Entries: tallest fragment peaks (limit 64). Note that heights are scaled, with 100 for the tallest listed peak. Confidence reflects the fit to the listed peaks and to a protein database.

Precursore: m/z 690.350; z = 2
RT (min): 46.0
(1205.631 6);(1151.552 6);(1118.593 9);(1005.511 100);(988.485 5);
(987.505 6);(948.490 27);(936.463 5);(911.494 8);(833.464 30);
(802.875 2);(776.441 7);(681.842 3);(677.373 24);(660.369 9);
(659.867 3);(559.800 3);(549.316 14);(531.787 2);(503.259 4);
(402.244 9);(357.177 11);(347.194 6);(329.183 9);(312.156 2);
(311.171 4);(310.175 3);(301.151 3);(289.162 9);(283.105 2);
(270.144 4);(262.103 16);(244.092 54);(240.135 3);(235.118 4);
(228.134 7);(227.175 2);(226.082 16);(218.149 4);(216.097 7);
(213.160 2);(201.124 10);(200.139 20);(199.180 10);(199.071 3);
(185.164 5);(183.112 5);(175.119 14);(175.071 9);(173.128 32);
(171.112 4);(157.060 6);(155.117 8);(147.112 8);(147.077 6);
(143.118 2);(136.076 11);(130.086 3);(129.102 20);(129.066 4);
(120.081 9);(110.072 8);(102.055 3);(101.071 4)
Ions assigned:
ion	m/z
y1	175.119
y2	289.162
y3	402.244
y4	549.316
y5	677.373
y6	776.441
y7	833.464
y8	948.490
y9	1005.511
y9++	503.259
y10	1118.593
y10++	559.800
y11	1205.631
b2	175.071
b3	262.103
y9-H2O	987.505
y9-NH3	988.485
b2-H2O	157.060
b3-H2O	244.092
b4-H2O	357.177
a2	147.077
precursor-NH3++	681.842
internal IG-CO	143.118
internal IG	171.112
internal SI-CO	173.128
internal SI-H2O	183.112
internal VQ-CO	200.139
internal SI	201.124
internal VQ	228.134
immonium Q	101.071
immonium F	120.081
Putative peptide: SSSIGDGVQFLNR [very strong]
Mods: none
Theoretical neutral mass: 1378.6841 Da
Explained intensity: 71%
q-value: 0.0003
Neutral mass: 1378.685 Da

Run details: Peptides were produced with trypsin as the protease. Instrument = Q Exactive HF.